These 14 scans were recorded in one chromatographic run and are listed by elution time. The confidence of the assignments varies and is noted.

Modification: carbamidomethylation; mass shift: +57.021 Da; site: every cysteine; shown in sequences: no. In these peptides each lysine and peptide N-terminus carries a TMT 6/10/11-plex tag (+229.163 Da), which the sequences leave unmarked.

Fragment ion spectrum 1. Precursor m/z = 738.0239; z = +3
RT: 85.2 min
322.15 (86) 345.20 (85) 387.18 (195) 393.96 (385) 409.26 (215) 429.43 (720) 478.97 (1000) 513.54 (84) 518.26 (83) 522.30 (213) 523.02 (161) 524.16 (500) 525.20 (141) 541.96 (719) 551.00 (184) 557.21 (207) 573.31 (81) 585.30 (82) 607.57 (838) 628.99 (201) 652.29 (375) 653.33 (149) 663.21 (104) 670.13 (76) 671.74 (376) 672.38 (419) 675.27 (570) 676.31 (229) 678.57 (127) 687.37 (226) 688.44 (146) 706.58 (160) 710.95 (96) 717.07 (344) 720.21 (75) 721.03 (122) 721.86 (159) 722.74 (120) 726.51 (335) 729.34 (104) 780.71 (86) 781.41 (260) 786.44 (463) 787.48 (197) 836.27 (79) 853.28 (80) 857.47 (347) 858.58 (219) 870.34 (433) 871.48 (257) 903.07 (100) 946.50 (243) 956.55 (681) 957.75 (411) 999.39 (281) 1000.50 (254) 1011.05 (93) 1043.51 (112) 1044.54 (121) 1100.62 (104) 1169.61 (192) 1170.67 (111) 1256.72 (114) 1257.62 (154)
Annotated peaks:
| m/z | ion |
|---|---|
| 322.15 | y2 |
| 409.26 | y3 |
| 524.16 | y4 |
| 652.29 | y5 |
| 870.34 | y7 |
| 999.39 | y8 |
| 1169.61 | y10 |
| 585.30 | y10²⁺ |
| 628.99 | y11²⁺ |
| 678.57 | y12²⁺ |
| 573.31 | b4 |
| 687.37 | b6 |
| 786.44 | b7 |
| 857.47 | b8 |
| 429.43 | b8²⁺ |
| 478.97 | b9²⁺ |
| 1043.51 | b10 |
| 522.30 | b10²⁺ |
| 1100.62 | b11 |
| 551.00 | b11²⁺ |
| 607.57 | b12²⁺ |
| 671.74 | b13²⁺ |
| 853.28 | y7-NH3 |
| 670.13 | y12-NH3²⁺ |
| 541.96 | b11-H2O²⁺ |
| 956.55 | b9 or y19²⁺ |
| 525.20 | y4 iso1 |
| 653.33 | y5 iso1 |
| 787.48 | b7 iso1 |
| 858.58 | b8 iso1 |
| 871.48 | y7 iso1 |
| 1170.67 | y10 iso1 |
Proposed peptide: ASNAGGVAVSGLEMSQN(deam)SM(ox)R 60%; alternatively ASNAGGVAVSGLEMSQ(deam)NSM(ox)R 35%
The fragments leave the site open.
Precursor neutral mass: 2211.050 Da

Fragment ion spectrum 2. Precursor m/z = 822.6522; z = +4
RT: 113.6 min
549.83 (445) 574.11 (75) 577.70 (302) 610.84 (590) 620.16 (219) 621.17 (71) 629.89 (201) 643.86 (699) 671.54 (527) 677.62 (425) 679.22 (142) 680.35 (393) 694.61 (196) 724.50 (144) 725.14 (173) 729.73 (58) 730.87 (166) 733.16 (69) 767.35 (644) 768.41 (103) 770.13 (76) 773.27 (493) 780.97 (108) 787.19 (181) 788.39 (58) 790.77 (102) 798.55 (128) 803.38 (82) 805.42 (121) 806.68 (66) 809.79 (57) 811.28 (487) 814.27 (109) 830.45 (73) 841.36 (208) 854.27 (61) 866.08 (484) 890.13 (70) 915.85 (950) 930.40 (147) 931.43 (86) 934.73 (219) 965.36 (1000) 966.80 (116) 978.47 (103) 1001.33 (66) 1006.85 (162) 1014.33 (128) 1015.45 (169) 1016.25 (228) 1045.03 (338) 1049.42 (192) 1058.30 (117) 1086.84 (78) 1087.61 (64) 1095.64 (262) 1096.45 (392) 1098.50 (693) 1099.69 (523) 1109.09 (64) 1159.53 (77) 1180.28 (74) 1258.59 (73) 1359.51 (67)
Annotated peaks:
| m/z | ion |
|---|---|
| 620.16 | y5 |
| 767.35 | y6 |
| 930.40 | y7 |
| 1001.33 | y8 |
| 1098.50 | y9 |
| 549.83 | y9²⁺ |
| 1258.59 | y10 |
| 629.89 | y10²⁺ |
| 1359.51 | y11 |
| 680.35 | y11²⁺ |
| 610.84 | b9²⁺ |
| 830.45 | b13²⁺ |
| 866.08 | b14²⁺ |
| 915.85 | b15²⁺ |
| 965.36 | b16²⁺ |
| 1015.45 | b17²⁺ |
| 1095.64 | b18²⁺ |
| 621.17 | y5 iso1 |
| 768.41 | y6 iso1 |
| 931.43 | y7 iso1 |
| 1099.69 | y9 iso1 |
Proposed peptide: ETAEAYLGRPVENAVVTCPAYFNDSQ(deam)R 60%; alternatively ETAEAYLGRPVENAVVTCPAYFN(deam)DSQR 35%
The fragments leave the site open.
Precursor neutral mass: 3286.580 Da

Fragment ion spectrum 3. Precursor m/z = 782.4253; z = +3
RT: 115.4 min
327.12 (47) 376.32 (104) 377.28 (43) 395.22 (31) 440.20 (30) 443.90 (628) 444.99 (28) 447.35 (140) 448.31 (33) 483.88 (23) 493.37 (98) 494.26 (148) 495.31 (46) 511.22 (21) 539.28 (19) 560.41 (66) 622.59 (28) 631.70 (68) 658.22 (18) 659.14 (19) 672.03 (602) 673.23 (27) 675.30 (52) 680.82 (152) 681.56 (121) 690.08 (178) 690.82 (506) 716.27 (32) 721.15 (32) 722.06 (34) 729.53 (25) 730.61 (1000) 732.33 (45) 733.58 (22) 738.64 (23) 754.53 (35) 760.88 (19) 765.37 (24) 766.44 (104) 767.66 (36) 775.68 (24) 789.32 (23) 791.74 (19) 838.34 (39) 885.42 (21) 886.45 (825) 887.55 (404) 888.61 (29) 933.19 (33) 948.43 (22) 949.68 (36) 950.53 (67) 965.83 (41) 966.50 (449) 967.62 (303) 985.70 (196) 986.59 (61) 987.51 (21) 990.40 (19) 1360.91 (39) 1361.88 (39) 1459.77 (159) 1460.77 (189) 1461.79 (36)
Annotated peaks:
| m/z | ion |
|---|---|
| 376.32 | y1 |
| 732.33 | y5 |
| 789.32 | y6 |
| 395.22 | y6²⁺ |
| 886.45 | y7 |
| 443.90 | y7²⁺ |
| 493.37 | y8²⁺ |
| 690.82 | y12²⁺ |
| 754.53 | y13²⁺ |
| 838.34 | b5 |
| 966.50 | b6 |
| 1360.91 | b10 |
| 680.82 | b10²⁺ |
| 1459.77 | b11 |
| 730.61 | b11²⁺ |
| 1361.88 | y12-H2O |
| 948.43 | b6-H2O |
| 672.03 | b10-H2O²⁺ |
| 447.35 | y2 or b2 |
| 985.70 | y8 or b17²⁺ |
| 887.55 | y7 iso1 |
| 967.62 | b6 iso1 |
Proposed peptide: CGIN(deam)YQPPTVVPGGDLAK 80%; alternatively CGINYQ(deam)PPTVVPGGDLAK 5%; alternatively none of these 15%
The fragments leave the site open.
From protein: Tubulin alpha chain (PAPYR_3322, A0ABQ8UMB2)
Precursor neutral mass: 2344.254 Da

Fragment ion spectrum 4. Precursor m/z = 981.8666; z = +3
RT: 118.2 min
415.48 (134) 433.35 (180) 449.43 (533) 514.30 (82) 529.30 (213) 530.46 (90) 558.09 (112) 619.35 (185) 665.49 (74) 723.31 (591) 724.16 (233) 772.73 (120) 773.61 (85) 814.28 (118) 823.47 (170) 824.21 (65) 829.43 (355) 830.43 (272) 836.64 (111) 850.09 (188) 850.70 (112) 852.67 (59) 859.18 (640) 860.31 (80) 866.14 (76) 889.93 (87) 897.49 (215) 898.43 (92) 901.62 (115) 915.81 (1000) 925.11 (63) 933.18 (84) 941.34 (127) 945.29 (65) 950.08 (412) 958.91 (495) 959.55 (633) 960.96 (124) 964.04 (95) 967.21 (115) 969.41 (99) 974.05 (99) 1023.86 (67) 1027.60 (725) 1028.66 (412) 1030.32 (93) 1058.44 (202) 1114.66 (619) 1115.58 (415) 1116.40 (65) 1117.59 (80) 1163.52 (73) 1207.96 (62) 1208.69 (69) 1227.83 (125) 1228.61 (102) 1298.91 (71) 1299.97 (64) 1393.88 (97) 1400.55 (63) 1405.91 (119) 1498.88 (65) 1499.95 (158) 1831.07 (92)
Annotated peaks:
| m/z | ion |
|---|---|
| 433.35 | y2 |
| 619.35 | y4 |
| 829.43 | y6 |
| 415.48 | y6²⁺ |
| 1027.60 | y8 |
| 514.30 | y8²⁺ |
| 1114.66 | y9 |
| 558.09 | y9²⁺ |
| 1227.83 | y10 |
| 1298.91 | y11 |
| 1498.88 | y13 |
| 1023.86 | y18²⁺ |
| 1207.96 | y21²⁺ |
| 529.30 | b3 |
| 897.49 | b6 |
| 449.43 | b6²⁺ |
| 723.31 | b11²⁺ |
| 772.73 | b12²⁺ |
| 823.47 | b13²⁺ |
| 859.18 | b14²⁺ |
| 915.81 | b15²⁺ |
| 958.91 | b16²⁺ |
| 1058.44 | b18²⁺ |
| 1163.52 | b20²⁺ |
| 850.09 | b14-H2O²⁺ |
| 950.08 | b16-H2O²⁺ |
| 530.46 | b3 iso1 |
| 898.43 | b6 iso1 |
| 1028.66 | y8 iso1 |
| 1115.58 | y9 iso1 |
| 1299.97 | y11 iso1 |
Proposed peptide: LADRPN(deam)GNYVDVTAISPTPLGEGK 95%
From protein: formate--tetrahydrofolate ligase (PAPYR_5119, A0ABQ8ULD5)
Precursor neutral mass: 2942.578 Da

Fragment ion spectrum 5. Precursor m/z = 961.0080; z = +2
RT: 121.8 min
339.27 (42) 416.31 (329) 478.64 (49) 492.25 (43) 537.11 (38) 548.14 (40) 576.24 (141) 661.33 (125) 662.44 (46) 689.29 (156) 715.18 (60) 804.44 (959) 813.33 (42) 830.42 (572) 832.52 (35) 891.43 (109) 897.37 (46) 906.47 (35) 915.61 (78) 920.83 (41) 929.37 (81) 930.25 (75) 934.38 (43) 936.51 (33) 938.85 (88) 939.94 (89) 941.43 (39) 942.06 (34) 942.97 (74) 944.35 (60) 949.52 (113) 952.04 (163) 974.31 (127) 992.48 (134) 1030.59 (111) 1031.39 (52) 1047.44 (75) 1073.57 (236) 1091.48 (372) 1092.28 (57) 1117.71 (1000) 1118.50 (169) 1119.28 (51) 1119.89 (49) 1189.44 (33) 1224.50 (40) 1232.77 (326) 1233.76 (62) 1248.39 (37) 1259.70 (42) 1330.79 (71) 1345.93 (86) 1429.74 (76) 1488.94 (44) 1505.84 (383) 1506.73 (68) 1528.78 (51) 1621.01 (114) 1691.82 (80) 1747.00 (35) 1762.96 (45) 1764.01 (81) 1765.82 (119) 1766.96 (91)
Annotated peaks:
| m/z | ion |
|---|---|
| 492.25 | y4 |
| 830.42 | y8 |
| 929.37 | y9 |
| 1030.59 | y10 |
| 1117.71 | y11 |
| 1232.77 | y12 |
| 1345.93 | y13 |
| 1505.84 | y14 |
| 1621.01 | y15 |
| 416.31 | b2 |
| 576.24 | b3 |
| 689.29 | b4 |
| 804.44 | b5 |
| 891.43 | b6 |
| 992.48 | b7 |
| 1091.48 | b8 |
| 1259.70 | b10 |
| 1330.79 | b11 |
| 1429.74 | b12 |
| 1528.78 | b13 |
| 1747.00 | b15 |
| 974.31 | b7-H2O |
| 1073.57 | b8-H2O |
| 548.14 | a3 |
| 661.33 | a4 |
| 952.04 | parent-H2O²⁺ |
| 1031.39 | y10 iso1 |
| 1233.76 | y12 iso1 |
| 1506.73 | y14 iso1 |
Proposed peptide: AN(deam)CIDSTVPAAVVFAR 99%
From protein: rRNA 2'-O-methyltransferase fibrillarin (PAPYR_3237, A0ABQ8UQ75)
Precursor neutral mass: 1920.001 Da

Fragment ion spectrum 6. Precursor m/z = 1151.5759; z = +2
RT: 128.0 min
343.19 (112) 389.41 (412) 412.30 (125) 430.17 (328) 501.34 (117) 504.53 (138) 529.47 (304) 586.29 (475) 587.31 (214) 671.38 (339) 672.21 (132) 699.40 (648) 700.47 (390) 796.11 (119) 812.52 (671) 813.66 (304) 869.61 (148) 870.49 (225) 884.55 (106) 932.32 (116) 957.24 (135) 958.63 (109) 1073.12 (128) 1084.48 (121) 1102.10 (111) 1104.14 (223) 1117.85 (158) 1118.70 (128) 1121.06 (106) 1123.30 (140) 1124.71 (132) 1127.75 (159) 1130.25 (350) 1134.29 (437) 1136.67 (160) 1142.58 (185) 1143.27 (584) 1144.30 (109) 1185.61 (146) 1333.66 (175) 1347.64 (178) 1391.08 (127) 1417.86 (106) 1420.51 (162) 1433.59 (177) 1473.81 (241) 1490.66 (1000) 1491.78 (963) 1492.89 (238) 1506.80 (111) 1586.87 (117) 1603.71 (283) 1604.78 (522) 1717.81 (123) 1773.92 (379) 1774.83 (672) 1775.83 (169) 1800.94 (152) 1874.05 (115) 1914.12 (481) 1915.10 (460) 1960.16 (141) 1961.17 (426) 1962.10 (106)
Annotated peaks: nothing assigned
Proposed peptide: unidentified
Precursor neutral mass: 2301.137 Da

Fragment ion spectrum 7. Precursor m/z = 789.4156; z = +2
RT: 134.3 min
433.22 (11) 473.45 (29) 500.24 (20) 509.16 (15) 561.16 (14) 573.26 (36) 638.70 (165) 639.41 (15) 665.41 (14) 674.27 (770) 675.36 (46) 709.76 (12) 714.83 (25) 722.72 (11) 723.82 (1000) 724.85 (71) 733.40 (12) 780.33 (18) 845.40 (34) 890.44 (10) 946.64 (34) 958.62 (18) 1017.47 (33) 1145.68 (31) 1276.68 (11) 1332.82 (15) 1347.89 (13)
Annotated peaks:
| m/z | ion |
|---|---|
| 433.22 | y4 |
| 845.40 | b6 |
| 946.64 | b7 |
| 1017.47 | b8 |
| 1145.68 | b9 |
| 1276.68 | b10 |
Proposed peptide: VAMQDATAQMAVL 90%
Precursor neutral mass: 1576.817 Da
Specificity: one end was not made by the enzyme

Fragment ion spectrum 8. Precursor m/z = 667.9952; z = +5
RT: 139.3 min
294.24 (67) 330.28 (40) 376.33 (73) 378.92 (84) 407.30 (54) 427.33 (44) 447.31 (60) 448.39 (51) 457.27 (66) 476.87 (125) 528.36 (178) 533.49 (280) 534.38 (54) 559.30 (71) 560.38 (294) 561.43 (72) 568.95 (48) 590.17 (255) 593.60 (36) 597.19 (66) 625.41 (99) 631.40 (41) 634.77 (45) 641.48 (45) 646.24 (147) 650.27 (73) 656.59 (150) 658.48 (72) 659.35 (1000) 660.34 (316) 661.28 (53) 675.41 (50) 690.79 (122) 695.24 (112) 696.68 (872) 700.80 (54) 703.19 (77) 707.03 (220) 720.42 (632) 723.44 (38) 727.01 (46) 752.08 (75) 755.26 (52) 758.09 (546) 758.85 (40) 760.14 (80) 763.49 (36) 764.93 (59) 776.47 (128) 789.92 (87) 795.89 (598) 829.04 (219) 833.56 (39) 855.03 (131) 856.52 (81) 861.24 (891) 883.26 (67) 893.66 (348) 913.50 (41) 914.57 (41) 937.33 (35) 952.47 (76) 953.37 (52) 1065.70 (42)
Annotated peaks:
| m/z | ion |
|---|---|
| 376.33 | y1 |
| 447.31 | y2 |
| 560.38 | y3 |
| 675.41 | y4 |
| 776.47 | y5 |
| 913.50 | y6 |
| 861.24 | y13²⁺ |
| 696.68 | y16³⁺ |
| 720.42 | y17³⁺ |
| 758.09 | y18³⁺ |
| 795.89 | y19³⁺ |
| 893.66 | y22³⁺ |
| 528.36 | b3 |
| 659.35 | b4 |
| 378.92 | b5²⁺ |
| 952.47 | b7 |
| 476.87 | b7²⁺ |
| 1065.70 | b8 |
| 533.49 | b8²⁺ |
| 625.41 | b10²⁺ |
| 914.57 | b15²⁺ |
| 561.43 | y3 iso1 |
| 660.34 | b4 iso1 |
| 953.37 | b7 iso1 |
Proposed peptide: QVAMPPVLLAPIRPDIVHFVHTN(deam)LAK 95%
From protein: 60S ribosomal protein L4-B (PAPYR_3199, A0ABQ8UQ40)
Precursor neutral mass: 3334.940 Da

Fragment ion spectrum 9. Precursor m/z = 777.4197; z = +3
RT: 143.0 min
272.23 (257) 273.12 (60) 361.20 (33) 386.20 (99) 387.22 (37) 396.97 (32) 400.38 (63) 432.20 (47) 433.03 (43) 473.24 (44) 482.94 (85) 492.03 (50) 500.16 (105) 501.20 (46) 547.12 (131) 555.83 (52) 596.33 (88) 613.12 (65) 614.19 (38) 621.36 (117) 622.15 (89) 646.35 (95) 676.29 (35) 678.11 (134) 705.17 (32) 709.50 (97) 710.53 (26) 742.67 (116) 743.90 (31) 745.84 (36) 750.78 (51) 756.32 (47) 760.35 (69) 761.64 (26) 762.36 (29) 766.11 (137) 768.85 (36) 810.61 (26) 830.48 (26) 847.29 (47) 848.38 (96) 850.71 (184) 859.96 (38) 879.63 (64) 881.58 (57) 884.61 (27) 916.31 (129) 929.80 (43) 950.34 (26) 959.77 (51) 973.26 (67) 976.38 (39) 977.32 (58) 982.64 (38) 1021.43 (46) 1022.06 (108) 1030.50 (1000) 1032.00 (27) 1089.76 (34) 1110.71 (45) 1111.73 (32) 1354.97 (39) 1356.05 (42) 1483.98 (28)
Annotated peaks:
| m/z | ion |
|---|---|
| 272.23 | y2 |
| 386.20 | y3 |
| 500.16 | y4 |
| 760.35 | y6 |
| 847.29 | y7 |
| 976.38 | y8 |
| 400.38 | b2 |
| 596.33 | b4 |
| 709.50 | b5 |
| 810.61 | b6 |
| 881.58 | b7 |
| 982.64 | b8 |
| 1110.71 | b9 |
| 555.83 | b9²⁺ |
| 621.36 | b10²⁺ |
| 1354.97 | b11 |
| 678.11 | b11²⁺ |
| 1483.98 | b12 |
| 742.67 | b12²⁺ |
| 916.31 | b15²⁺ |
| 1030.50 | b17²⁺ |
| 547.12 | b9-H2O²⁺ |
| 850.71 | b14-H2O²⁺ |
| 387.22 | y3 iso1 |
| 501.20 | y4 iso1 |
| 710.53 | b5 iso1 |
| 1111.73 | b9 iso1 |
Proposed peptide: GIPVITATQMLESM(ox)INNPR 99%
Precursor neutral mass: 2329.237 Da

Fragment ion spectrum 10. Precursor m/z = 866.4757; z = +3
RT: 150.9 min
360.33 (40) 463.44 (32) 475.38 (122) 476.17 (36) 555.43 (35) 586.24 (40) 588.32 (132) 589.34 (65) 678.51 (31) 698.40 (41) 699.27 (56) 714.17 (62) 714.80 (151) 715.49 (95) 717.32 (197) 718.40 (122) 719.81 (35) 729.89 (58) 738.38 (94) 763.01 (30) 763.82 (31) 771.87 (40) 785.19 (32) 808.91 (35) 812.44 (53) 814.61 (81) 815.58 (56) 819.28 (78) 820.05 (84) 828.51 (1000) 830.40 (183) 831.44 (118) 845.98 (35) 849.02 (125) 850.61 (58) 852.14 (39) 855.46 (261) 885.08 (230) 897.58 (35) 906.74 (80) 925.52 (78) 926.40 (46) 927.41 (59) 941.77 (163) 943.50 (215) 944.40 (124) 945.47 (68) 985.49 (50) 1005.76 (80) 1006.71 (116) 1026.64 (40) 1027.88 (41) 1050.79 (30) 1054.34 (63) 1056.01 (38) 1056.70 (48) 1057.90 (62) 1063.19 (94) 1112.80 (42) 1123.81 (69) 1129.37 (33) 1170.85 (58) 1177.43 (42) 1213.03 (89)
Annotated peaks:
| m/z | ion |
|---|---|
| 475.38 | y4 |
| 588.32 | y5 |
| 717.32 | y6 |
| 830.40 | y7 |
| 943.50 | y8 |
| 1056.70 | y9 |
| 678.51 | y12²⁺ |
| 698.40 | b4 |
| 1026.64 | b7 |
| 714.80 | b11²⁺ |
| 1005.76 | b16²⁺ |
| 699.27 | y6-H2O |
| 897.58 | a6 |
| 589.34 | y5 iso1 |
| 831.44 | y7 iso1 |
| 944.40 | y8 iso1 |
Proposed peptide: NQILNLTTDNANILLQ(deam)IDNAR 70%; alternatively NQILNLTTDNANILLQIDN(deam)AR 15%; alternatively none of these 15%
The fragments leave the site open.
From protein: Keratin, type I cytoskeletal 10 (KRT10, P13645)
Precursor neutral mass: 2596.405 Da

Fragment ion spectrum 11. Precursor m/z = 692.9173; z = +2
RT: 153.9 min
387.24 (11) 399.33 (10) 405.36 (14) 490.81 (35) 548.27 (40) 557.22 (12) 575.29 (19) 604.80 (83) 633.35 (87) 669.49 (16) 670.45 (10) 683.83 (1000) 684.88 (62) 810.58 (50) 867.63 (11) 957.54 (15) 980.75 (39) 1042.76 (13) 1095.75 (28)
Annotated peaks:
| m/z | ion |
|---|---|
| 405.36 | y4 |
| 810.58 | b6 |
| 867.63 | b7 |
| 980.75 | b8 |
| 1095.75 | b9 |
| 683.83 | parent-H2O²⁺ |
Proposed peptide: ITGPVIGIDLGT 90%
From protein: Luminal-binding protein 4 (PAPYR_3039, A0ABQ8UTB7)
Precursor neutral mass: 1383.820 Da
Specificity: one end was not made by the enzyme

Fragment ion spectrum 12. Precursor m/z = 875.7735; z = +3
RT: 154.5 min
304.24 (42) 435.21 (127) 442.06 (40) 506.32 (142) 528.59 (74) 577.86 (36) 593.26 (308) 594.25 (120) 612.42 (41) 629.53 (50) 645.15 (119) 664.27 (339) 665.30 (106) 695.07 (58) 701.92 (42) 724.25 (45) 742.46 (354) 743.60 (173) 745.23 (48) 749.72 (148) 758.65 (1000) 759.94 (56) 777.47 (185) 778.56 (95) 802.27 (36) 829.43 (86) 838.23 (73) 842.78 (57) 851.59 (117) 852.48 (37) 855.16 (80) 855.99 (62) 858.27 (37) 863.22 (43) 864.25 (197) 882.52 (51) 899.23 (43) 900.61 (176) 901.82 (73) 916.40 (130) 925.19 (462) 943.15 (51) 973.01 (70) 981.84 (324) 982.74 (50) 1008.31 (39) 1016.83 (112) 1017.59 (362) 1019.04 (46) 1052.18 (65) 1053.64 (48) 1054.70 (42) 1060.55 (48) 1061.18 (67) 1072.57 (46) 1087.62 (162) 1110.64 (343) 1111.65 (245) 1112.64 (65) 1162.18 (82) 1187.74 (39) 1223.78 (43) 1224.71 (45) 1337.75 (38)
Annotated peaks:
| m/z | ion |
|---|---|
| 304.24 | y2 |
| 435.21 | y3 |
| 506.32 | y4 |
| 593.26 | y5 |
| 664.27 | y6 |
| 1053.64 | y9 |
| 1110.64 | y10 |
| 1223.78 | y11 |
| 1337.75 | y12 |
| 629.53 | b4 |
| 742.46 | b5 |
| 829.43 | b6 |
| 900.61 | b7 |
| 1072.57 | b9 |
| 1187.74 | b10 |
| 645.15 | b11²⁺ |
| 701.92 | b12²⁺ |
| 758.65 | b13²⁺ |
| 851.59 | b15²⁺ |
| 925.19 | b16²⁺ |
| 981.84 | b17²⁺ |
| 1016.83 | b18²⁺ |
| 1060.55 | b19²⁺ |
| 882.52 | b7-H2O |
| 749.72 | b13-H2O²⁺ |
| 777.47 | y7 or y14²⁺ |
| 916.40 | b16-H2O²⁺ or b16-NH3²⁺ |
| 594.25 | y5 iso1 |
| 665.30 | y6 iso1 |
| 743.60 | b5 iso1 |
| 1111.65 | y10 iso1 |
Proposed peptide: QVATISAN(deam)GDTNIGEFIASAMER 95%
From protein: Chaperonin 60 (PAPYR_10635, B0F464)
Precursor neutral mass: 2624.299 Da

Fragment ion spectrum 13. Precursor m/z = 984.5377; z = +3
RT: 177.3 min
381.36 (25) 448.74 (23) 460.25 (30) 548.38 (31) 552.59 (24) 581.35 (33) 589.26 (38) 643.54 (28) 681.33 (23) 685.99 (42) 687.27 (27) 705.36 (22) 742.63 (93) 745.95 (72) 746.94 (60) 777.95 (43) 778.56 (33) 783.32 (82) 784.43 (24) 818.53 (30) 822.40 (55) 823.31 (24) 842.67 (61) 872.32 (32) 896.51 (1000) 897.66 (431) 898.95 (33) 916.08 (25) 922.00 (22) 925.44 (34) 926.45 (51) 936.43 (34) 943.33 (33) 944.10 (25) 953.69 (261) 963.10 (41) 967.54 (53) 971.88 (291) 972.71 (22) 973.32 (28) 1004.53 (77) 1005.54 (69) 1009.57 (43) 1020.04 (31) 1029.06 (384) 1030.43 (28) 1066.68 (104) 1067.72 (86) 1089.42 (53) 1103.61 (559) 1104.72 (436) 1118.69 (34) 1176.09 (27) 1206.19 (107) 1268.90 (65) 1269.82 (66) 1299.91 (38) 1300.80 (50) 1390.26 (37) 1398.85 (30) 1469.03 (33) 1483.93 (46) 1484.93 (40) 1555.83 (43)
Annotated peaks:
| m/z | ion |
|---|---|
| 460.25 | y4 |
| 896.51 | y8 |
| 1009.57 | y9 |
| 1066.68 | y10 |
| 705.36 | b5 |
| 818.53 | b6 |
| 1004.53 | b8 |
| 1103.61 | b9 |
| 1483.93 | b13 |
| 742.63 | b13²⁺ |
| 777.95 | b14²⁺ |
| 842.67 | b15²⁺ |
| 971.88 | b18²⁺ |
| 916.08 | y18-H2O²⁺ |
| 897.66 | y8 iso1 |
| 1104.72 | b9 iso1 |
| 1484.93 | b13 iso1 |
Proposed peptide: AFADALDAVPVALAEN(deam)SGLPPIETLAR 90%
From protein: T-complex protein 1 subunit epsilon (PAPYR_797, A0ABQ8UUH6)
Precursor neutral mass: 2950.591 Da

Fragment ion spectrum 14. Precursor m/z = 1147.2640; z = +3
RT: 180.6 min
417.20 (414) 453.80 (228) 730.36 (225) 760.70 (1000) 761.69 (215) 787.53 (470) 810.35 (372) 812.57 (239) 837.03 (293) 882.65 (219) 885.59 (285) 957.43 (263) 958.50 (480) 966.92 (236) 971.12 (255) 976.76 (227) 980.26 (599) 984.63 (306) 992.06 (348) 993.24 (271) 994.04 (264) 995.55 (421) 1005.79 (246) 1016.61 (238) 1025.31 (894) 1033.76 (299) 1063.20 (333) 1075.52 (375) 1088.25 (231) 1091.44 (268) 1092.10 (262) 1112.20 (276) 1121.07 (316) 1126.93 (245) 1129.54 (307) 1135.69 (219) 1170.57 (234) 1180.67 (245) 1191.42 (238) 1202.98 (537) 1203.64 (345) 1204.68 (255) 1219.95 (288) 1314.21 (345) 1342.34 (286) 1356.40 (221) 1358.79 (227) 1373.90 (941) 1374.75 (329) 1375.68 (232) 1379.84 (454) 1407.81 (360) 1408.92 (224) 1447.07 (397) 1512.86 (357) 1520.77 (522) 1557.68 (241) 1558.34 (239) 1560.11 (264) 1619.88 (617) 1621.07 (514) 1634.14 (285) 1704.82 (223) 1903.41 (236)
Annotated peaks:
| m/z | ion |
|---|---|
| 417.20 | y3 |
| 730.36 | y6 |
| 787.53 | y7 |
| 957.43 | y9 |
| 1202.98 | y12 |
| 1373.90 | y15 |
| 1075.52 | b8 |
| 1203.64 | b9 |
| 1407.81 | b11 |
| 1520.77 | b12 |
| 1619.88 | b13 |
| 984.63 | b16²⁺ |
| 1091.44 | b19²⁺ |
| 1170.57 | b21²⁺ |
| 882.65 | y8-H2O |
| 1025.31 | b17-H2O²⁺ |
| 1447.07 | b28-H2O²⁺ |
| 1560.11 | b30-H2O²⁺ or y17 |
| 1204.68 | b9 iso1 |
| 1374.75 | y15 iso1 |
| 1408.92 | b11 iso1 |
| 1621.07 | b13 iso1 |
Proposed peptide: LADN(deam)CTGLQGFLVFNSVGGGTGSGLGSLLLER 70%; alternatively LADNCTGLQ(deam)GFLVFNSVGGGTGSGLGSLLLER 10%; alternatively none of these 20%
The fragments leave the site open.
Precursor neutral mass: 3438.770 Da

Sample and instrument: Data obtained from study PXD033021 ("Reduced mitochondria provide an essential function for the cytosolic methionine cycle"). Species sampled: Paratrimastix pyriformis. Sample conditions: material: cells; tmt channels: differential centrifugation subcellular fractions (LOPIT). Proteolysis: trypsin. The spectra come from Orbitrap Fusion, and fragmentation was by CID. MS2 resolution: low (0.5 m/z tolerance).